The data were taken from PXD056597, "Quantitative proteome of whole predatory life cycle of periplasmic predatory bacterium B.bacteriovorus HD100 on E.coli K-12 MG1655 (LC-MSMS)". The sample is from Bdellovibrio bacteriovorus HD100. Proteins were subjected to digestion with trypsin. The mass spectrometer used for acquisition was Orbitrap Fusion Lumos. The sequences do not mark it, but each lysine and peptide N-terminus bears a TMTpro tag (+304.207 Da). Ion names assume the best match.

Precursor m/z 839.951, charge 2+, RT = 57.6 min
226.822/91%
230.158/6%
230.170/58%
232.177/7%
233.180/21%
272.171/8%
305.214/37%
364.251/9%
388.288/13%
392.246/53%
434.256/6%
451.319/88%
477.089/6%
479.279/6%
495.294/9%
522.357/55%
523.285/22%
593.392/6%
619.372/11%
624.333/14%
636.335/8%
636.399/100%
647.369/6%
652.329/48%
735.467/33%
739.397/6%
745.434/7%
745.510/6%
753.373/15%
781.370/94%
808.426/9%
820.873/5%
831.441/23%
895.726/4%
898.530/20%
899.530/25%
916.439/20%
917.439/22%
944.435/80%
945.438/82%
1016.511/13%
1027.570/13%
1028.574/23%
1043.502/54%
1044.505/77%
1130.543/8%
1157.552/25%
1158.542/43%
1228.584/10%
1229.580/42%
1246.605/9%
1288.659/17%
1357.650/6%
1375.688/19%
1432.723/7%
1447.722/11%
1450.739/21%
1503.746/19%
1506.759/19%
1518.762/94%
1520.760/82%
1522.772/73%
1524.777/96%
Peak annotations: 451.319: y1 | 522.357: y2 | 636.399: y3 | 735.467: y4 | 898.530: y5 | 1027.570: y6 | 392.246: b1 | 523.285: b2 | 652.329: b3 | 781.370: b4 | 944.435: b5 | 1043.502: b6 | 1157.552: b7 | 1228.584: b8 | 619.372: y3-NH3 | 364.251: a1 | 495.294: a2 | 624.333: a3 | 753.373: a4 | 916.439: a5 | 831.441: precursor-NH3++ | 305.214: whole tag | 917.439: a5 iso1 | 945.438: b5 iso1
Candidate sequences:
1) SMEEYVNAK, 0.99
Modified residues: only the fixed ones | Elemental formula: C61[13C]14H121N13[15N]4O23S | Calculated mass: 1677.8893 Da | Bond coverage: 8 of 8 | From protein: UDP-N-acetylmuramoylalanine--D-glutamate ligase (murD, Q6MIF8) | Precursor neutral mass: 1677.887 Da